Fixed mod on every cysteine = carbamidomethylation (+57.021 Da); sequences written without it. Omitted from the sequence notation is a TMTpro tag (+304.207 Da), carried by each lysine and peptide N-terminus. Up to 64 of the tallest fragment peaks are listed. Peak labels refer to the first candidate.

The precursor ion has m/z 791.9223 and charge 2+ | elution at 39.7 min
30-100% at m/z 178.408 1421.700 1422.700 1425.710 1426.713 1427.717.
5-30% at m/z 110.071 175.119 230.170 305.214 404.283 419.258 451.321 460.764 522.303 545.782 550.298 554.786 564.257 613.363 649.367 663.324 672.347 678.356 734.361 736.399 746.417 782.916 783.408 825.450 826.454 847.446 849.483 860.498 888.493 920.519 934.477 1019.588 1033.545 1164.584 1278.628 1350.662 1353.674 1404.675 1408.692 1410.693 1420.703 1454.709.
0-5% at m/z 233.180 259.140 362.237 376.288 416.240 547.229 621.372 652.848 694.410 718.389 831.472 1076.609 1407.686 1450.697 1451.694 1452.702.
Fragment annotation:
175.119 y1 +R
564.257 y5
663.324 y6 +V
734.361 y7 +A
847.446 y8 +I
934.477 y9 +S
1033.545 y10 +V
1164.584 y11 +M
419.258 b1 +N
550.298 b2 +M
649.367 b3 +V
736.399 b4 +S
849.483 b5 +I
920.519 b6 +A
1019.588 b7 +V
1076.609 b8 +G
259.140 y2-NH3
547.229 y5-NH3
718.389 b4-H2O
831.472 b5-H2O
522.303 a2
621.372 a3
782.916 p-H2O++
783.408 p-NH3++
305.214 cleaved tag
Interpretation: NMVSIAVGCATR (0.99)
Mods: only the fixed ones | Molecular formula: C59[13C]7H116N18[15N]2O20S2 | Theoretical neutral mass: 1581.8292 Da | Intensity explained: 29% | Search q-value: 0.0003 | Species: Homo sapiens | Specificity: one end was not made by the enzyme | Residues the ladder does not order: C9-T11

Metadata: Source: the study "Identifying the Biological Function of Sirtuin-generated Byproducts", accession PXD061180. Species: Homo sapiens. The sample: strain: HCT116; material: cell lysate; extract: soluble fraction after 48-58 °C heat gradient; multiplexed treatments: water control, O-acetyl-ADP-ribose, ADP-ribose, nicotinamide, NAD, AMP (1 mM each). For digestion, trypsin was used. Fragment spectra were generated by HCD and measured on Orbitrap Fusion Lumos.